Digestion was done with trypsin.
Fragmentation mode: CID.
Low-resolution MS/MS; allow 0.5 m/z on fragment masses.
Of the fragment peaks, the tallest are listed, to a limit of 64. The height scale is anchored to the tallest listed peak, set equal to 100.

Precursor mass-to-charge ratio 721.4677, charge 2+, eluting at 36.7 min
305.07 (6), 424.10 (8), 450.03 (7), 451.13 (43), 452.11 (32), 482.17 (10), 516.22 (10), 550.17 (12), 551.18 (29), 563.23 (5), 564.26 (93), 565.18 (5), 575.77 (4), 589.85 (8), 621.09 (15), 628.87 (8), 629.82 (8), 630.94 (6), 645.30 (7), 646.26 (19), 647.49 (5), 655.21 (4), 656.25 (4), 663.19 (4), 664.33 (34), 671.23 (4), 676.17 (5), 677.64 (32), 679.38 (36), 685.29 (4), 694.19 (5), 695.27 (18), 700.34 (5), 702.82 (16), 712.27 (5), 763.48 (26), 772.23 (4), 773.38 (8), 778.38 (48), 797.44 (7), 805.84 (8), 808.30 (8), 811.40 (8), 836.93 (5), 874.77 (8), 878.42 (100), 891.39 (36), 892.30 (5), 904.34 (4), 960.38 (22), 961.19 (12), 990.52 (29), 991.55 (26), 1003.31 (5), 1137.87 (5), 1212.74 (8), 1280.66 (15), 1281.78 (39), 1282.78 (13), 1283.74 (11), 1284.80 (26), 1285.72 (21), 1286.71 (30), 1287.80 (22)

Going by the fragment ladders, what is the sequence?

Precursor at m/z 721.4677 and 2+, hence neutral mass 1440.921 Da.

The y-ion series, read from the C-terminus, with a start of 19.018 (water plus a proton):
y1 451.13: +432.11 = K(+304.21)
y2 564.26: +113.13 = L/I
y3 679.38: +115.12 = D
y4 778.38: +99.00 = V
y5 891.39: +113.01 = L/I
y6 990.52: +99.13 = V
Mass difference, last y ion to MH+: 451.41 = F with the terminal +304.21

b ladder, read from the N-terminal end, beginning with a proton (1.007):
b2 551.18: +550.17 = possibly D + M, or F + V, or M(+15.99) + V, after taking off the terminal +304.21 (order not shown)
b3 664.33: +113.15 = L/I
b4 763.48: +99.15 = V
b5 878.42: +114.94 = D
Beyond the last b ion, up to the whole peptide (MH+, less water): 545.50 = possibly K(+304.21) + L/I (order not shown)

It matches [iTRAQ8plex]-FVLVDIK[iTRAQ8plex], which is 1440.917 Da by calculation. The masses do not tell L from I, so that choice is not read from the ladders.

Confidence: high
Identified fragments: 451.13 y1, 564.26 y2, 679.38 y3, 778.38 y4, 891.39 y5, 990.52 y6, 551.18 b2, 664.33 b3, 763.48 b4, 878.42 b5, 646.26 b3-H2O, 424.10 a1, 712.27 p-H2O²⁺, 565.18 y2 M+1, 892.30 y5 M+1